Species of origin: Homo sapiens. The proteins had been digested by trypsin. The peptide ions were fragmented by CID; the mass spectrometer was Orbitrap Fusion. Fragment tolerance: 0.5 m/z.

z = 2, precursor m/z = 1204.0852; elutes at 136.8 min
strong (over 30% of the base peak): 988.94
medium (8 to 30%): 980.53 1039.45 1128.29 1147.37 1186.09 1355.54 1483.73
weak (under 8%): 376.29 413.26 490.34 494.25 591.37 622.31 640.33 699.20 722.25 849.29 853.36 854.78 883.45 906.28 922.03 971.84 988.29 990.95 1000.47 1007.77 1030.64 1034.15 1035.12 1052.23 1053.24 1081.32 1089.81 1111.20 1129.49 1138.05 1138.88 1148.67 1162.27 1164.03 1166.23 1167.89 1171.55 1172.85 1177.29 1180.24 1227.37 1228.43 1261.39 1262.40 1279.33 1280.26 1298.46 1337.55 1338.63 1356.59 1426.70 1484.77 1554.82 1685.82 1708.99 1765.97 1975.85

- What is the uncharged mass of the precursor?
  Result 2406.156 Da; calc: (m/z − 1.00728) × 2.

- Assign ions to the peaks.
  y(3) +TNK[TMT6plex] 591.37, y(4) +M 722.25, y(5) +M 853.36, y(6) +F 1000.47, y(7) +Q 1128.29, y(8) +V 1227.37, y(9) +A 1298.46, y(10) +G 1355.54, y(11) +A 1426.70, y(12) +G 1483.73, y(14) +PQ 1708.99, y(14) 2+ 854.78, y(15) +G 1765.97, y(15) 2+ 883.45, y(17) 2+ +PN 988.94, y(18) 2+ +T 1039.45, y(20) 2+ +DT 1147.37, b(11) 1052.23, b(14) +GAV 1279.33, b(16) +QF 1554.82, y(18)-H2O 2+ 1030.64, b(11) M+1 1053.24, y(7) M+1 1129.49, y(8) M+1 1228.43, b(14) M+1 1280.26, y(10) M+1 1356.59, y(12) M+1 1484.77

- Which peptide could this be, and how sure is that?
  [Acetyl]-ADTTPNGPQGAGAVQFMMTNK[TMT6plex], probability 99%

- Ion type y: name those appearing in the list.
  y3, y4, y5, y6, y7, y8, y9, y10, y11, y12, y14, y15, y17, y18 and y20.

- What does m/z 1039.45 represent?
  The ion y(18) 2+ gives the peak at m/z 1039.45; it corresponds to the last 18 residues (TPNGPQGAGAVQFMMTNK), charge 2+.

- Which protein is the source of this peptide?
  Transmembrane protein 33 (TMEM33, P57088), residues 2 to 22.

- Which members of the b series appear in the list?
  b11, b14 and b16.